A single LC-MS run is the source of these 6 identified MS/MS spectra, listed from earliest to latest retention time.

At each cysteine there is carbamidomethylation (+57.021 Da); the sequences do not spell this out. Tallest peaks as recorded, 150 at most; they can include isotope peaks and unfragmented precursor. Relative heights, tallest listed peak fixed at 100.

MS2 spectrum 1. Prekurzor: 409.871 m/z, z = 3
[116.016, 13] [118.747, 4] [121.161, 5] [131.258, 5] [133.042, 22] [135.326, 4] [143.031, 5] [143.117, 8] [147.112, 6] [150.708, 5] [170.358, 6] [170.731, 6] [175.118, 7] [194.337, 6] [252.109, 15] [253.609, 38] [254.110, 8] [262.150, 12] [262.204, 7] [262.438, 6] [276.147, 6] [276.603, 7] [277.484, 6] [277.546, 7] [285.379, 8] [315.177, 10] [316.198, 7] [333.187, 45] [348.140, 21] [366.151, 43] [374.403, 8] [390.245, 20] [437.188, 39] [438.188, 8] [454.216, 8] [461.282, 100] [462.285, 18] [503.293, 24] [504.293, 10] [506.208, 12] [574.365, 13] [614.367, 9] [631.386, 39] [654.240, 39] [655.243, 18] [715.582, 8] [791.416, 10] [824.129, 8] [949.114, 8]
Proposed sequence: HNNACGLASRK
Estimated confidence: high
Matched intensity: 58%
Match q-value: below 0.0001
Observed mass: 1226.591 Da
Order not shown by the fragments: H1-N2, S9-R10
Marked peaks:
147.112 → y1 +K
390.245 → y3 +SR
461.282 → y4 +A
574.365 → y5 +L
631.386 → y6 +G
316.198 → y6(2+)
791.416 → y7 +C
252.109 → b2 +HN
366.151 → b3 +N
437.188 → b4 +A
654.240 → b6 +CG
614.367 → y6-17
348.140 → b3-18
315.177 → int ASR
133.042 → imm. C(cam)
438.188 → b4 13C
462.285 → y4 13C
655.243 → b6 13C

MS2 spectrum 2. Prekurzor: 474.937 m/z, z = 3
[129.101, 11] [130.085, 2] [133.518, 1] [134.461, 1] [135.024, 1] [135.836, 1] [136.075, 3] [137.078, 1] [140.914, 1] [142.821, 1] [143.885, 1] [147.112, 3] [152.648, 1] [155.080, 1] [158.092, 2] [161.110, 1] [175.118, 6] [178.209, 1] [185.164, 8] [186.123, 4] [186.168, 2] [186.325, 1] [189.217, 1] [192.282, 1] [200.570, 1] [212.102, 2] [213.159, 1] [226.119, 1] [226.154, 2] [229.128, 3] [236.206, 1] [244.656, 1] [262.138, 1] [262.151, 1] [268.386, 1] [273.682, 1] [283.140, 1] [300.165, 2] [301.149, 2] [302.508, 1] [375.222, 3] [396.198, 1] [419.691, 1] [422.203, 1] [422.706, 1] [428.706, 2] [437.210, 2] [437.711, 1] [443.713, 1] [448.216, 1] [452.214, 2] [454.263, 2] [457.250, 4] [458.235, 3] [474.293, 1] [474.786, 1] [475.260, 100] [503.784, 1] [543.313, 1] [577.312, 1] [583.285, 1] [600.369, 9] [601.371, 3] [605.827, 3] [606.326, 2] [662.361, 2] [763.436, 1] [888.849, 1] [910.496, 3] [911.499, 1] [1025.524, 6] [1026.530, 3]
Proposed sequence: VLGKDFYPKLDK
Estimated confidence: high
Matched intensity: 31%
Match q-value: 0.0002
Observed mass: 1421.789 Da
Order not shown by the fragments: P8-K9
Marked peaks:
147.112 → y1 +K
262.138 → y2 +D
375.222 → y3 +L
600.369 → y5 +PK
763.436 → y6 +Y
910.496 → y7 +F
1025.524 → y8 +D
577.312 → y9(2+) +K
605.827 → y10(2+) +G
662.361 → y11(2+) +L
213.159 → b2 +VL
129.101 → y1-18
130.085 → y1-17
185.164 → a2
301.149 → int GKD
448.216 → int GKDF
454.263 → int PKLD
136.075 → imm. Y
137.078 → imm. Y 13C
186.168 → a2 13C
601.371 → y5 13C
606.326 → y10(2+) 13C
911.499 → y7 13C
1026.530 → y8 13C

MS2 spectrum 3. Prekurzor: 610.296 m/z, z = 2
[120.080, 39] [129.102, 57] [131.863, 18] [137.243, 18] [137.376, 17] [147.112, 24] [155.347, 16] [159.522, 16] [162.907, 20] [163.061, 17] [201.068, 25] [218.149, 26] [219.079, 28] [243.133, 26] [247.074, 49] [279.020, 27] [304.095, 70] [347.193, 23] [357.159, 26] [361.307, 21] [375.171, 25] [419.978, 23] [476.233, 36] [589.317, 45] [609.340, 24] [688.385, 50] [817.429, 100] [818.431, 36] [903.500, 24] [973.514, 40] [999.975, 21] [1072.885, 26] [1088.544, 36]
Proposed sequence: MDGVEVLEEAK
Estimated confidence: high
Matched intensity: 62%
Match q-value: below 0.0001
Observed mass: 1218.577 Da
Order not shown by the fragments: none
Marked peaks:
147.112 → y1 +K
218.149 → y2 +A
347.193 → y3 +E
476.233 → y4 +E
589.317 → y5 +L
688.385 → y6 +V
817.429 → y7 +E
973.514 → y9 +GV
1088.544 → y10 +D
247.074 → b2 +MD
304.095 → b3 +G
129.102 → y1-18
219.079 → a2
243.133 → int LE
818.431 → y7 13C

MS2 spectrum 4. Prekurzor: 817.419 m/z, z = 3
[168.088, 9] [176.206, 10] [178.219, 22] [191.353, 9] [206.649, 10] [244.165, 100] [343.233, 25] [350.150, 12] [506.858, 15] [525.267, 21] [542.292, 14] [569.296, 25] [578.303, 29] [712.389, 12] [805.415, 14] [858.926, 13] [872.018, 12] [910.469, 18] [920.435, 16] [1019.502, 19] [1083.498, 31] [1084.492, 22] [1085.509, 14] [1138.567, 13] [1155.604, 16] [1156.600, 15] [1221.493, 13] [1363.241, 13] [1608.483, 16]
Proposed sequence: QGDKIALNSIDVLYDSM[Oxidation]EVVPK
Estimated confidence: fairly high
Matched intensity: 68%
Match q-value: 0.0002
Observed mass: 2449.235 Da
Order not shown by the fragments: Q1-I5, A6-D11, V12-L13, S16-V19, P21-K22
Marked peaks:
244.165 → y2 +PK
343.233 → y3 +V
805.415 → y7
920.435 → y8 +D
1083.498 → y9 +Y
542.292 → b5
1155.604 → b11
578.303 → b11(2+)
1019.502 → y9-64
525.267 → b5-17
910.469 → b9-17
1138.567 → b11-17
569.296 → b11-18(2+)
1084.492 → y9 13C
1156.600 → b11 13C

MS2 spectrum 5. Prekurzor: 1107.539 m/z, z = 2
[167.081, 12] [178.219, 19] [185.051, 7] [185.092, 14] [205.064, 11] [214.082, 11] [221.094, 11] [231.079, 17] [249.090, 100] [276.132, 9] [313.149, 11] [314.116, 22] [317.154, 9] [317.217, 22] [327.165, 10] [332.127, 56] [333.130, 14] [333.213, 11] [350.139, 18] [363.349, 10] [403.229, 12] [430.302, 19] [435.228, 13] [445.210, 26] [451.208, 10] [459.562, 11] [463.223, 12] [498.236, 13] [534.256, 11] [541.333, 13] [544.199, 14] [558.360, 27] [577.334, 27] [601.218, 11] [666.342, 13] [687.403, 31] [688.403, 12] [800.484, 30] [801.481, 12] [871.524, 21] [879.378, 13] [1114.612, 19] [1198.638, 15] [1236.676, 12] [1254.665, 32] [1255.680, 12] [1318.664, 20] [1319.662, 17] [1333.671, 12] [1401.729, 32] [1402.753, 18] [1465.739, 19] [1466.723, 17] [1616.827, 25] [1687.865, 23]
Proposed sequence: M[Oxidation]TTIASQFGM[Oxidation]NEALEQLGIK
Estimated confidence: high
Matched intensity: 69%
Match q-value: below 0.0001
Observed mass: 2213.063 Da
Order not shown by the fragments: M1-T2, S6-Q7, G9-M10, N11-E12, G18-K20
Marked peaks:
317.217 → y3 +GIK
430.302 → y4 +L
558.360 → y5 +Q
687.403 → y6 +E
800.484 → y7 +L
871.524 → y8 +A
1114.612 → y10 +NE
1318.664 → y12 +GM[Oxidation]
1465.739 → y13 +F
249.090 → b2 +M[Oxidation]T
350.139 → b3 +T
463.223 → b4 +I
534.256 → b5 +A
541.333 → y5-17
1254.665 → y12-64
1401.729 → y13-64
1616.827 → y15-64
1687.865 → y16-64
185.092 → b2-64
231.079 → b2-18
332.127 → b3-18
445.210 → b4-18
879.378 → b8-17
221.094 → a2
435.228 → a4
205.064 → int GM[Oxidation]
276.132 → int QF
333.130 → b3-18 13C
688.403 → y6 13C
801.481 → y7 13C
1319.662 → y12 13C

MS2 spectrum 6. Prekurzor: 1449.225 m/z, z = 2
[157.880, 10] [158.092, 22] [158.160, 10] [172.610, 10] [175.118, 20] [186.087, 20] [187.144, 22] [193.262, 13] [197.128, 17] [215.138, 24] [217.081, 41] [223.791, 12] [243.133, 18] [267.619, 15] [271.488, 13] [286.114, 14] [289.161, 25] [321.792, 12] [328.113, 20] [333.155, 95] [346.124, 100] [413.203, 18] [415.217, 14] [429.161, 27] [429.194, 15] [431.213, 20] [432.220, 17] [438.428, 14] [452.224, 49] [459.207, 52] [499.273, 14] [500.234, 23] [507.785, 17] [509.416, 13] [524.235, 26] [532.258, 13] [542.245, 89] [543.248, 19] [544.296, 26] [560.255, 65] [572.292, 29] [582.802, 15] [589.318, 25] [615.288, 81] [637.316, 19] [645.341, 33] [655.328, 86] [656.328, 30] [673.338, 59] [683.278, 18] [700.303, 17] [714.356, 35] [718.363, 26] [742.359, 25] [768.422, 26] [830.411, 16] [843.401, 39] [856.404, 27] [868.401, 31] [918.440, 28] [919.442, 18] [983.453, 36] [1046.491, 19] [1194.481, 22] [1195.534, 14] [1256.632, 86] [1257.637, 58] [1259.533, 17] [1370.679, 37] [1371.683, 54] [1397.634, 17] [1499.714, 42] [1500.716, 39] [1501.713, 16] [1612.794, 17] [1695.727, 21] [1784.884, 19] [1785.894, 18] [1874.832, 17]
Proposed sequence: TISEEILPTETAIENPIQAEEAEIEK
Estimated confidence: high
Matched intensity: 54%
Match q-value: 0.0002
Observed mass: 2896.435 Da
Order not shown by the fragments: T1-I2, S3-E4, L7-E10, T11-A12, P16-I17, A19-E20, A22-K26
Marked peaks:
589.318 → y5
718.363 → y6 +E
918.440 → y8 +AE
1046.491 → y9 +Q
1256.632 → y11 +PI
1370.679 → y12 +N
1499.714 → y13 +E
1612.794 → y14 +I
1784.884 → y16 +TA
215.138 → b2 +TI
431.213 → b4 +SE
560.255 → b5 +E
673.338 → b6 +I
572.292 → y5-17
197.128 → b2-18
413.203 → b4-18
542.245 → b5-18
655.328 → b6-18
187.144 → a2
532.258 → a5
645.341 → a6
328.113 → int SEE-18
346.124 → int SEE
415.217 → int ETAI
429.194 → int PTET
459.207 → int ISEE
500.234 → int PTETA
543.248 → b5-18 13C
656.328 → b6-18 13C
919.442 → y8 13C
1257.637 → y11 13C
1371.683 → y12 13C
1500.716 → y13 13C
1501.713 → y13 13C2
1785.894 → y16 13C

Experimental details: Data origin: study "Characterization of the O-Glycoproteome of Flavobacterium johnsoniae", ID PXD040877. The sample was obtained from Flavobacterium johnsoniae UW101. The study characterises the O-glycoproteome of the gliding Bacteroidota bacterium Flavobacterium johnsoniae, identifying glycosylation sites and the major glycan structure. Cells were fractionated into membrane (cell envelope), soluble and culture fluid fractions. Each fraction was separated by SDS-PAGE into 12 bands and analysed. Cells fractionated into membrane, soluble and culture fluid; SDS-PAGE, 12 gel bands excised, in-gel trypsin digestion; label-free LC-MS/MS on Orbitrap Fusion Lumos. The sample: strain: UW101; extract: SDS-PAGE gel bands, trypsin digest. Proteins were subjected to digestion with trypsin. The measurements were made on Orbitrap Fusion Lumos.